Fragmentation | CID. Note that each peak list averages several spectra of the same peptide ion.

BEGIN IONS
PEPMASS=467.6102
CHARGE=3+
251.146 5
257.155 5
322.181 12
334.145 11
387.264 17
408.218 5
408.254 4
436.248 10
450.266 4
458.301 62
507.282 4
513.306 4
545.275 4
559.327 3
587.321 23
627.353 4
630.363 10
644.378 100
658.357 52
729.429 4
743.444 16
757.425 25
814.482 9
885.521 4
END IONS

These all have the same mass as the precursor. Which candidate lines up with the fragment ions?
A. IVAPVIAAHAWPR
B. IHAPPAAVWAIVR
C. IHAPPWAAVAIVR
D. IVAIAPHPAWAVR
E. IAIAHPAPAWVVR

IHAPPAAVWAIVR, option B. Series b and y, matched ions: 2 for A, 11 for B, 6 for C, 2 for D and 3 for E.

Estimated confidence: very strong
Peak assignments: 251.146 is b2, 257.155 is y2-NH3, 322.181 is b3, 387.264 is y3, 436.248 is internal-PPAAV, 458.301 is y4, 559.327 is a6, 587.321 is b6, 627.353 is y5-NH3, 630.363 is a7, 644.378 is y5, 658.357 is b7, 729.429 is a8, 743.444 is y6, 757.425 is b8, 814.482 is y7, 885.521 is y8